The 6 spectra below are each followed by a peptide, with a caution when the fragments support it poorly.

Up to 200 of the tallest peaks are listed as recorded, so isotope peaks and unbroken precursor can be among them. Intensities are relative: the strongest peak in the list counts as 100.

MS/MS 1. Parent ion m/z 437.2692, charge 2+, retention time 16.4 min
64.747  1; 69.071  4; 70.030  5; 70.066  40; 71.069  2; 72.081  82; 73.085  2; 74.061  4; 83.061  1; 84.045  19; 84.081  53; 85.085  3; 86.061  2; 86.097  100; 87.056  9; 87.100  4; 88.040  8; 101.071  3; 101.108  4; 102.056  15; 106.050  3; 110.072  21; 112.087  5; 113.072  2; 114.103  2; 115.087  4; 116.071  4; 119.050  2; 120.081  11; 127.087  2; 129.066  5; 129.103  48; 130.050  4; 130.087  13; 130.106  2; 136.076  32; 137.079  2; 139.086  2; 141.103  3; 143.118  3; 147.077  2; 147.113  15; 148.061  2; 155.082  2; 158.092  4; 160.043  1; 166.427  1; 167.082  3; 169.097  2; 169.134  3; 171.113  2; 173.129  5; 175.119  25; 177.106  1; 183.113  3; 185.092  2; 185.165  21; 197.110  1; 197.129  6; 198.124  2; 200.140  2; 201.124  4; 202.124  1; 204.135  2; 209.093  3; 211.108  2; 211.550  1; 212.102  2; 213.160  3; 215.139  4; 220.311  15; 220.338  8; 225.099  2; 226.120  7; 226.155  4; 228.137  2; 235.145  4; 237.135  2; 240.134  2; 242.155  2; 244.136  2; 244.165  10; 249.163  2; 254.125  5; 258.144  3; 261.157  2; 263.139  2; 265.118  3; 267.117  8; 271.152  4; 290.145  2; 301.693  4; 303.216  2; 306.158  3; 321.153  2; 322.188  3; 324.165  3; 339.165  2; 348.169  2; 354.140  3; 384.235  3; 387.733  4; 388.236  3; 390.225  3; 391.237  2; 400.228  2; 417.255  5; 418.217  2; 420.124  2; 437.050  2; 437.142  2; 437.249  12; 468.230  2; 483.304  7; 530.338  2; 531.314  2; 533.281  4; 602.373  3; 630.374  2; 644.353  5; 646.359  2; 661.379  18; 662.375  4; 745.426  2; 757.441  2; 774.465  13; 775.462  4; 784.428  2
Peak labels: 147.113 y1+ +K, 244.165 y2+ +P, 391.237 y3+ +F, 661.379 y5+ +NR, 774.465 y6+ +L, 387.733 y6++, 213.160 b2+ +VL, 483.304 b4+ +NR, 242.155 b4++, 630.374 b5+ +F, 129.103 y1-H2O+, 130.087 y1-NH3+, 226.155 y2-H2O+, 644.353 y5-NH3+, 757.441 y6-NH3+, 185.165 a2+, 200.140 internal-LN-CO, 228.137 internal-LN, 271.152 internal-NR, 384.235 internal-LNR, 418.217 internal-NRF, 70.066 Imm-P, 72.081 Imm-V, 84.081 Imm-K-NH3, 86.097 Imm-L/I, 87.056 Imm-N, 101.108 Imm-K, 112.087 Imm-R-NH3, 120.081 Imm-F, 71.069 Imm-P M+1, 73.085 Imm-V M+1, 85.085 Imm-K-NH3 M+1, 87.100 Imm-L/I M+1, 130.106 y1-H2O+ M+1, 388.236 y6++ M+1, 775.462 y6+ M+1
Ranking:
1. VLNRFPK (0.95)
Error: +0.7 ppm
Taxon: Plasmodium falciparum
Order not fixed by the main ion series: N3-R4

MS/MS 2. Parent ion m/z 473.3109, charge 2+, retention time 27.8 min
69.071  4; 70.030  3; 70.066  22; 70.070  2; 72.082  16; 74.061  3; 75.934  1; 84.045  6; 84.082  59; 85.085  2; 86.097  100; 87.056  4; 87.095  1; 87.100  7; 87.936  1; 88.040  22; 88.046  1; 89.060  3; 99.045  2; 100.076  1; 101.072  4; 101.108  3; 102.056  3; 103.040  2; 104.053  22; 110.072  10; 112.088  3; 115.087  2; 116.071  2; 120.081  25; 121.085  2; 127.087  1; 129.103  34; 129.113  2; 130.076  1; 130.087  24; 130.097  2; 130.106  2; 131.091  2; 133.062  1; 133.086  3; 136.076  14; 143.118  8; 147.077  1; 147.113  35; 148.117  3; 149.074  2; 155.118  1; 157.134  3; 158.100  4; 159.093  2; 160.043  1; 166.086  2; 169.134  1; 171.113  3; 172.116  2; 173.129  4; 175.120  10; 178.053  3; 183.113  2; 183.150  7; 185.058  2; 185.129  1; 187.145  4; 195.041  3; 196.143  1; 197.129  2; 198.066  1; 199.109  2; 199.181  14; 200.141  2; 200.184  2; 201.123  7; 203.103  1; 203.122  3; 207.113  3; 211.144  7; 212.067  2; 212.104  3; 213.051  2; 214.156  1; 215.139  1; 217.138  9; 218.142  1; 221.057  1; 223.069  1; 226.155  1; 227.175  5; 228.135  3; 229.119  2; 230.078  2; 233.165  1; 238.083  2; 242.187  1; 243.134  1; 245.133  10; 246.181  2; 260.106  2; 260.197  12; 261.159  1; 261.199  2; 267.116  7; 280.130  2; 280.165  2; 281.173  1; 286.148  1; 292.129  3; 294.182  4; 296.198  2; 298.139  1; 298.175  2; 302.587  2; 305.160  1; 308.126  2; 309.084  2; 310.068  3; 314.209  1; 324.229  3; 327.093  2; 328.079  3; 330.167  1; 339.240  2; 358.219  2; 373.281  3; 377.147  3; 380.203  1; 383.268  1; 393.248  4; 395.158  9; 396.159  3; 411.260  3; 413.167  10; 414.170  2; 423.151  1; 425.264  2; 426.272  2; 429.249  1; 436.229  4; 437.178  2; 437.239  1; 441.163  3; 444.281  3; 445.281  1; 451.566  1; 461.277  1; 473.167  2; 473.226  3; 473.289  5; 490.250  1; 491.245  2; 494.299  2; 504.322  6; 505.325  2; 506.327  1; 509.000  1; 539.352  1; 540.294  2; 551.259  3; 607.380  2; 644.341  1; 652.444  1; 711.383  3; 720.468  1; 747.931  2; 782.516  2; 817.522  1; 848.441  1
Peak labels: 147.113 y1+ +K, 211.144 b2+ +PL, 324.229 b3+ +L, 411.260 b4+ +S, 129.103 y1-H2O+, 130.087 y1-NH3+, 393.248 b4-H2O+, 183.150 a2+, 383.268 a4+, 296.198 internal-LLS-H2O, 314.209 internal-LLS, 461.277 internal-LSIF, 70.066 Imm-P, 84.082 Imm-K-NH3, 86.097 Imm-L/I, 101.108 Imm-K, 120.081 Imm-F, 85.085 Imm-K-NH3 M+1, 87.100 Imm-L/I M+1, 121.085 Imm-F M+1, 131.091 y1-NH3+ M+1, 148.117 y1+ M+1
Ranking:
1. PLLSIFKK (0.45)
2. KPLLSIFK (0.15)
More than one peptide fits the precursor and some of the fragments.

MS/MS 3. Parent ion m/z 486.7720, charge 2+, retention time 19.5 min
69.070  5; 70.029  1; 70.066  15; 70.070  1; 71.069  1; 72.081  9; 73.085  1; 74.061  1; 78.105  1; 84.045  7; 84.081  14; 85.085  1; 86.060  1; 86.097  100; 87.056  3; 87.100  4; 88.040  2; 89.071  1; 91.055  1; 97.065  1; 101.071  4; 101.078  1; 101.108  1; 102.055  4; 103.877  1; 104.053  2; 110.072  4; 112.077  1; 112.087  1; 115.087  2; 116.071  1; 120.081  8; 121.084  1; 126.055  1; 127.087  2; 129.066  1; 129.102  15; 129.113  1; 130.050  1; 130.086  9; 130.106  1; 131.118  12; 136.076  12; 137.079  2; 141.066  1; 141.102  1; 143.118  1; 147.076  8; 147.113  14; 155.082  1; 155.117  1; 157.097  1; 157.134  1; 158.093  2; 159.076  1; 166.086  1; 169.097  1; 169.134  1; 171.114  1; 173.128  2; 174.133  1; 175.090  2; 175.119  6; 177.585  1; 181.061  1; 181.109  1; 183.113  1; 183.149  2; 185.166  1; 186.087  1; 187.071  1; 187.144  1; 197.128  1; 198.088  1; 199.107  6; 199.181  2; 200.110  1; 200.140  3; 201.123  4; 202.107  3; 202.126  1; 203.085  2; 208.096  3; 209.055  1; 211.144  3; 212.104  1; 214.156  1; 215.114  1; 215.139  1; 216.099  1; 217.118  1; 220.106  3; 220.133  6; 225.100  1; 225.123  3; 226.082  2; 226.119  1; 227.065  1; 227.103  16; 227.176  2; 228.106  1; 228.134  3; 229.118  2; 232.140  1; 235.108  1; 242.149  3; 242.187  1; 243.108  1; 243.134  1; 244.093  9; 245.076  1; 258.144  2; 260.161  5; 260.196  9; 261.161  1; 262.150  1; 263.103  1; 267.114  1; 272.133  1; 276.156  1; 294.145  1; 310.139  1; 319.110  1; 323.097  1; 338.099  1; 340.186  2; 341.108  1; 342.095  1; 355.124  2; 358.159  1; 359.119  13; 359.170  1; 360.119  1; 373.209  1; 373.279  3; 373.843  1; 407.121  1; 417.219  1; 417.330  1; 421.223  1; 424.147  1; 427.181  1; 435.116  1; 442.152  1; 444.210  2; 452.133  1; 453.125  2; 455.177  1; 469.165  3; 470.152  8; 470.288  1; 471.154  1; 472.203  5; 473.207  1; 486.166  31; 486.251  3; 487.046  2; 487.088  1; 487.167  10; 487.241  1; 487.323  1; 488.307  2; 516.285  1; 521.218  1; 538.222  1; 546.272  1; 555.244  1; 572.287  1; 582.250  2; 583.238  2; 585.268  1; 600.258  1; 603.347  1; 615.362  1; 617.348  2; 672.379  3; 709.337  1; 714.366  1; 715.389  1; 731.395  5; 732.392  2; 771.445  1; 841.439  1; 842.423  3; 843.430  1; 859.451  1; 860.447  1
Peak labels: 147.113 y1+ +K, 260.196 y2+ +I, 373.279 y3+ +L, 617.348 y5+ +ED, 731.395 y6+ +N, 859.451 y7+ +Q, 242.149 b2+ +IQ, 600.258 b5+ +NED, 129.102 y1-H2O+, 130.086 y1-NH3+, 242.187 y2-H2O+, 714.366 y6-NH3+, 841.439 y7-H2O+, 842.423 y7-NH3+, 421.223 y7-H2O++, 225.123 b2-NH3+, 582.250 b5-H2O+, 583.238 b5-NH3+, 214.156 a2+, 341.108 internal-NED-H2O, 358.159 internal-EDL, 359.119 internal-NED, 472.203 internal-NEDL, 84.045 Imm-E-H2O, 84.081 Imm-K-NH3, 86.097 Imm-L/I, 87.056 Imm-N, 88.040 Imm-D, 101.071 Imm-Q, 101.108 Imm-K, 102.055 Imm-E, 85.085 Imm-K-NH3 M+1, 87.100 Imm-L/I M+1, 360.119 internal-NED M+1, 473.207 internal-NEDL M+1, 732.392 y6+ M+1, 843.430 y7-NH3+ M+1, 860.447 y7+ M+1
Ranking:
1. IQNEDLIK (0.99)
Error: +0.7 ppm
Taxon: Plasmodium falciparum
Order not fixed by the main ion series: E4-D5

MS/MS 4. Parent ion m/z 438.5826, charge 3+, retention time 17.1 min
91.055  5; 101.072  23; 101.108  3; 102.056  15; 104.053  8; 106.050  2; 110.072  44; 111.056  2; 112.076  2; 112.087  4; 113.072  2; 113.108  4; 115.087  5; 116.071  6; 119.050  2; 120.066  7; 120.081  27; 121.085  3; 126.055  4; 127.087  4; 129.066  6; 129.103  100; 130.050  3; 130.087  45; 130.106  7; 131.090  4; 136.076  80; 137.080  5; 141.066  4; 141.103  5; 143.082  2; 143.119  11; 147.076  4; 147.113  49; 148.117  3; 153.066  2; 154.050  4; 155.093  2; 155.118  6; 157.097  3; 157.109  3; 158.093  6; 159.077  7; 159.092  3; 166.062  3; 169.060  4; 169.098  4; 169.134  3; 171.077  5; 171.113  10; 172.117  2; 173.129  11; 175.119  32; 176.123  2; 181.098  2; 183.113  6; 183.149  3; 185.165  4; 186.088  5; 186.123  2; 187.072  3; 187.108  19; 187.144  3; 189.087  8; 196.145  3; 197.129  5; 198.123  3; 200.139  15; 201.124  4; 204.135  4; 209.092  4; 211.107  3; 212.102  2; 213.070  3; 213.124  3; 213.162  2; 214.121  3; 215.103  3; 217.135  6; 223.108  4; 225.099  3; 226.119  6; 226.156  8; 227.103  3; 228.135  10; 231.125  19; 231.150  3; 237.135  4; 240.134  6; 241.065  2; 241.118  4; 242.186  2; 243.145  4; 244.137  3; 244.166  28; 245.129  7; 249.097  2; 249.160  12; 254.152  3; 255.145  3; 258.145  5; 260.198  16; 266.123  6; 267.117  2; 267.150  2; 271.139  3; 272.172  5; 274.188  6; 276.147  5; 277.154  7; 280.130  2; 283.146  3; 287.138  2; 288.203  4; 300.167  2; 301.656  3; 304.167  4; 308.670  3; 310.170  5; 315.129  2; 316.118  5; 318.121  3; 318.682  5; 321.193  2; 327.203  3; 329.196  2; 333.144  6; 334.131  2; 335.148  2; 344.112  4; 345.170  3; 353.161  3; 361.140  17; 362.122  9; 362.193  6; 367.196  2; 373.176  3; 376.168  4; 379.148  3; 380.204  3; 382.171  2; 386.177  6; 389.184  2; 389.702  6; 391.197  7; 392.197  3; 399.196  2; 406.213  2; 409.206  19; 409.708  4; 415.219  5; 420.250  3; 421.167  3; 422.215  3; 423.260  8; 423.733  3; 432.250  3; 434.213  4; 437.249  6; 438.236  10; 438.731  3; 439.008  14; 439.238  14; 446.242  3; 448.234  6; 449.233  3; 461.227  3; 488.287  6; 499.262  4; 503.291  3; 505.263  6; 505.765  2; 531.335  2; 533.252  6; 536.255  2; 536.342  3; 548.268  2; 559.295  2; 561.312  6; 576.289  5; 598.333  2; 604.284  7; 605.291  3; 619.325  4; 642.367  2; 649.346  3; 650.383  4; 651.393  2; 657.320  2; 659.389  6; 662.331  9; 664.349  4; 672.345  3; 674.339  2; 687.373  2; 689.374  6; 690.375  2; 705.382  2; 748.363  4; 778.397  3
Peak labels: 147.113 y1+ +K, 260.198 y2+ +I, 423.260 y3+ +Y, 536.342 y4+ +L, 650.383 y5+ +N, 243.145 b2+ +NK, 380.204 b3+ +H, 283.146 b5++ +QG, 664.349 b6+ +V, 778.397 b7+ +N, 389.702 b7++, 446.242 b8++ +L, 129.103 y1-H2O+, 130.087 y1-NH3+, 242.186 y2-H2O+, 226.119 b2-NH3+, 113.072 b2-H2O++, 362.193 b3-H2O+, 548.268 b5-NH3+, 271.139 internal-GVN, 327.203 internal-VNL, 391.197 internal-NLY, 399.196 internal-QGVN, 422.215 internal-HQGV, 101.072 Imm-Q, 101.108 Imm-K, 110.072 Imm-H, 136.076 Imm-Y, 130.106 y1-H2O+ M+1, 131.090 y1-NH3+ M+1, 137.080 Imm-Y M+1, 148.117 y1+ M+1, 392.197 internal-NLY M+1
Ranking:
1. NKHQGVNLYIK (0.99)
Error: +0.6 ppm
Taxon: Plasmodium falciparum
Order not fixed by the main ion series: N1-K2, Q4-G5

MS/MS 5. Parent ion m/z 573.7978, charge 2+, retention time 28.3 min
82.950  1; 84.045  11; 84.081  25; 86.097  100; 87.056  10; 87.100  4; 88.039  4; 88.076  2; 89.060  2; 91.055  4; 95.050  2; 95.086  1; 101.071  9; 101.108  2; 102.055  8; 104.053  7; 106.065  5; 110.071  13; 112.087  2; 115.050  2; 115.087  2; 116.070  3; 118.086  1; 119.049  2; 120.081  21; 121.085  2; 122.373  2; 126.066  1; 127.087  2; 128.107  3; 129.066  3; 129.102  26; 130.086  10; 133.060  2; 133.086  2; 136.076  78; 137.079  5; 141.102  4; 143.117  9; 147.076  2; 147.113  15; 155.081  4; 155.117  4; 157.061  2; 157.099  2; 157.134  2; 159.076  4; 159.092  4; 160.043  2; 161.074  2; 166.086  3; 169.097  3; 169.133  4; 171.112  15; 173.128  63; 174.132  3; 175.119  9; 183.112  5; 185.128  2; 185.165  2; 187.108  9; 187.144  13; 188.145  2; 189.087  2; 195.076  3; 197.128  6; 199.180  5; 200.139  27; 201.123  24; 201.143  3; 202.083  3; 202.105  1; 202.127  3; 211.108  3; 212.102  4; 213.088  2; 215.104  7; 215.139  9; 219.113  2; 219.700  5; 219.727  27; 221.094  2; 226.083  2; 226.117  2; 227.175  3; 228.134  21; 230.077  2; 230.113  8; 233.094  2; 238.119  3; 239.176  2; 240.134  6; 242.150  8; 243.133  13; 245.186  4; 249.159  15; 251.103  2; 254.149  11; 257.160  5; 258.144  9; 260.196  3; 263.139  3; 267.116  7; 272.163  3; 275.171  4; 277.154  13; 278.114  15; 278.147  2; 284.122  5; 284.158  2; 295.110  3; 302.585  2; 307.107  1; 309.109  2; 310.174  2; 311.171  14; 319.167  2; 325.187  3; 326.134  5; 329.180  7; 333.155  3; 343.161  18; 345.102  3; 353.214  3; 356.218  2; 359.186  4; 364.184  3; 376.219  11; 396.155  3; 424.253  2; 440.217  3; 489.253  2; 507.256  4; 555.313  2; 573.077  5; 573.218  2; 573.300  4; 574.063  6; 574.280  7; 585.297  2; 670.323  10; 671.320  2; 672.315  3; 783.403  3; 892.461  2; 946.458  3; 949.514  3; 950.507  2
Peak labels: 147.113 y1+ +K, 275.171 y2+ +Q, 376.219 y3+ +T, 507.256 y4+ +M, 670.323 y5+ +Y, 783.403 y6+ +L, 946.458 y7+ +Y, 201.123 b2+ +SL, 364.184 b3+ +Y, 129.102 y1-H2O+, 130.086 y1-NH3+, 257.160 y2-H2O+, 258.144 y2-NH3+, 359.186 y3-NH3+, 489.253 y4-H2O+, 183.112 b2-H2O+, 173.128 a2+, 396.155 internal-YMT, 440.217 internal-YLY, 84.045 Imm-Q-NH3, 84.081 Imm-K-NH3, 86.097 Imm-L/I, 101.071 Imm-Q, 101.108 Imm-K, 104.053 Imm-M, 136.076 Imm-Y, 87.100 Imm-L/I M+1, 137.079 Imm-Y M+1, 174.132 a2+ M+1, 671.320 y5+ M+1
Ranking:
1. SLYLYMTQK (0.99)
Error: +1.7 ppm
Taxon: Plasmodium falciparum
Order not fixed by the main ion series: S1-L2

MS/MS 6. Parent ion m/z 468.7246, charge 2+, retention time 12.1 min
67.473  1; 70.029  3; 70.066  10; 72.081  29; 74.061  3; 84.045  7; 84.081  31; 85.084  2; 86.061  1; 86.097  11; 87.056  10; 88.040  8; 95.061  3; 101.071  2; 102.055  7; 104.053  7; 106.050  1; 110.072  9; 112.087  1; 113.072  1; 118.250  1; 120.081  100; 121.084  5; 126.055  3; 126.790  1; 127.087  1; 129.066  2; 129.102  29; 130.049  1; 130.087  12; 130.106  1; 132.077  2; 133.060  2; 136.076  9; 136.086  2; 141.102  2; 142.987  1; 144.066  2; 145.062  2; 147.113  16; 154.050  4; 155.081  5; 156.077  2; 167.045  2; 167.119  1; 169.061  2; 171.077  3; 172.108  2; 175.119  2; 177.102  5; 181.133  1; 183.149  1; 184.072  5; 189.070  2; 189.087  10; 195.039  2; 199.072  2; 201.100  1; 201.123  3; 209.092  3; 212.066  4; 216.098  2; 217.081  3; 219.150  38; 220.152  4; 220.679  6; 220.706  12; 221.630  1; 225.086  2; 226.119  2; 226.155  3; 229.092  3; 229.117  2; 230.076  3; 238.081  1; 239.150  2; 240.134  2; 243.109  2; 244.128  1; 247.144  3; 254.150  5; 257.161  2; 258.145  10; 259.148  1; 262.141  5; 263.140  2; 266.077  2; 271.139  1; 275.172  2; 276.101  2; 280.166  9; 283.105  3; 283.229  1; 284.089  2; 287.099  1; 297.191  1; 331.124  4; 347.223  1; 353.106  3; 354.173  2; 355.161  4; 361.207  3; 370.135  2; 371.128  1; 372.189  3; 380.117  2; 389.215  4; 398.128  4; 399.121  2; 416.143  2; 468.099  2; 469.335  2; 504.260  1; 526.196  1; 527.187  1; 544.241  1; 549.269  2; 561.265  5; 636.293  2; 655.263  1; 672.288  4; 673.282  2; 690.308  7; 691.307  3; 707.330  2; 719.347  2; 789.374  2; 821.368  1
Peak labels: 147.113 y1+ +K, 275.172 y2+ +Q, 389.215 y3+ +N, 561.265 y5+ +GD, 690.308 y6+ +E, 789.374 y7+ +V, 247.144 b2+ +FV, 129.102 y1-H2O+, 130.087 y1-NH3+, 257.161 y2-H2O+, 258.145 y2-NH3+, 372.189 y3-NH3+, 544.241 y5-NH3+, 672.288 y6-H2O+, 673.282 y6-NH3+, 219.150 a2+, 201.123 internal-VE-CO, 229.117 internal-VE, 230.076 internal-DN, 243.109 internal-NQ, 287.099 internal-GDN, 416.143 internal-EGDN, 72.081 Imm-V, 84.045 Imm-E-H2O, 84.081 Imm-K-NH3, 87.056 Imm-N, 88.040 Imm-D, 101.071 Imm-Q, 102.055 Imm-E, 120.081 Imm-F, 85.084 Imm-K-NH3 M+1, 121.084 Imm-F M+1, 130.106 y1-H2O+ M+1, 220.152 a2+ M+1, 259.148 y2-NH3+ M+1, 691.307 y6+ M+1
Ranking:
1. FVEGDNQK (0.99)
Error: -0.2 ppm
Taxon: Plasmodium falciparum
Order not fixed by the main ion series: G4-D5

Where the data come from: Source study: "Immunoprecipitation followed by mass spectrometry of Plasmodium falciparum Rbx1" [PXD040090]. Sample from Plasmodium falciparum 3D7. Sample details: genotype: episomal PfRbx1-myc expression; treatment: Myc-Trap immunoprecipitation; extract: anti-Myc immunoprecipitate eluate. Peptides were produced with trypsin as the protease. Instrument = Q Exactive HF; fragmentation = HCD.